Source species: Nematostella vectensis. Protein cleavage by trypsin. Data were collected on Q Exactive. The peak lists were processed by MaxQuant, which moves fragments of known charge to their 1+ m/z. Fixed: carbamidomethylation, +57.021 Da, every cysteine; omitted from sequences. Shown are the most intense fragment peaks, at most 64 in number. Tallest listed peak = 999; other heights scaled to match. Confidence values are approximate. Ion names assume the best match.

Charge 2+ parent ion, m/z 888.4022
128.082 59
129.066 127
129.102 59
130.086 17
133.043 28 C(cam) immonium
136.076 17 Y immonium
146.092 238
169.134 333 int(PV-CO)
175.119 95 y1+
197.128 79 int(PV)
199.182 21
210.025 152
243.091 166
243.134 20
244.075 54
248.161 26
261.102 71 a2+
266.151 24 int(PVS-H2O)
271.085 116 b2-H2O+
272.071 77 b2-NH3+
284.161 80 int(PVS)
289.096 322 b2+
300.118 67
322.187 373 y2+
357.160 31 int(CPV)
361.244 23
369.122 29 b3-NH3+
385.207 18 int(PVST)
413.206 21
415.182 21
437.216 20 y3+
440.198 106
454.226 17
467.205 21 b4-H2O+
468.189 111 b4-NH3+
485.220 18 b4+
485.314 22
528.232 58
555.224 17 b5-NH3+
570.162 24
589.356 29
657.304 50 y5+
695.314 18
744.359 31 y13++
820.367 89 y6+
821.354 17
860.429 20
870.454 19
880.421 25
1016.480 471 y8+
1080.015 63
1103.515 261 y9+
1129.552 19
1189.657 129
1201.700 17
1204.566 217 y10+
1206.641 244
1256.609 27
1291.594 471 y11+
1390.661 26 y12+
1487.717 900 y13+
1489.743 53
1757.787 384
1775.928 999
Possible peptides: {"QCPVSTSPVYGYDFR": "very high, 99%"}
Theoretical neutral mass: 1774.7985 Da | Precursor mass error: -4.9 ppm | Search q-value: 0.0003 | Protein: MRH domain-containing protein (NEMVEDRAFT_v1g238581, A7RIP3) | Species: Nematostella vectensis | Neutral mass: 1774.790 Da